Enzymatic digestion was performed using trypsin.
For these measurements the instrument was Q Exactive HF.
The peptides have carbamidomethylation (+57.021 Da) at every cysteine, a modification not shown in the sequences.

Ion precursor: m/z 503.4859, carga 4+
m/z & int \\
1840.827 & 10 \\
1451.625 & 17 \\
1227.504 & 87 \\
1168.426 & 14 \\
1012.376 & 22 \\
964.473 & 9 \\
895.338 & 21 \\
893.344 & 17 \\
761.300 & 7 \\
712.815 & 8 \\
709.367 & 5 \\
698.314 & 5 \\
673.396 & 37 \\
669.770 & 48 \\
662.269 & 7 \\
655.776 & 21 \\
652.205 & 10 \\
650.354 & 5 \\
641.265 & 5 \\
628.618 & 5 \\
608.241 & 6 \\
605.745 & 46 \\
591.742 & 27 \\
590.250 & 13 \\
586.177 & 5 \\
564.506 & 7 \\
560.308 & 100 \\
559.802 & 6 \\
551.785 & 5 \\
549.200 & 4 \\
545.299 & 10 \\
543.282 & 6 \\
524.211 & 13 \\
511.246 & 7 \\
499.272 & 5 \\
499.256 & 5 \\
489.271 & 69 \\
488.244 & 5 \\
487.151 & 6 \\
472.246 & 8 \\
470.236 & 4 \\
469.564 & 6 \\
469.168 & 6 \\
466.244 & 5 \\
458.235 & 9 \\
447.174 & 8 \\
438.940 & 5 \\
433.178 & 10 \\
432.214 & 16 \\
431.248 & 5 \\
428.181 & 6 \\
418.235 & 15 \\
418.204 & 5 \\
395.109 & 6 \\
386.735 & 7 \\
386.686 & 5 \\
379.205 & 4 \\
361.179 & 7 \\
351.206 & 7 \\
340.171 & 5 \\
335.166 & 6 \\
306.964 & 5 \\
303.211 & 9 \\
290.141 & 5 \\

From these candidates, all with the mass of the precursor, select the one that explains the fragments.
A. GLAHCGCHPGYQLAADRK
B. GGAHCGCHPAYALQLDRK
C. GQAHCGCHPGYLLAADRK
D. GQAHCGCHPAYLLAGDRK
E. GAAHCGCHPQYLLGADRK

Candidate A.

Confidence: 0.99
Marked peaks:
y2: 303.211
b4: 379.205
y3: 418.235
b8++: 447.174
y4-NH3: 472.246
y4: 489.271
b10++: 524.211
y5-NH3: 543.282
y10++: 559.802
y5: 560.308
b11++: 605.745
b12++: 669.770
y6: 673.396
b8: 893.344
b13: 1451.625
y16: 1840.827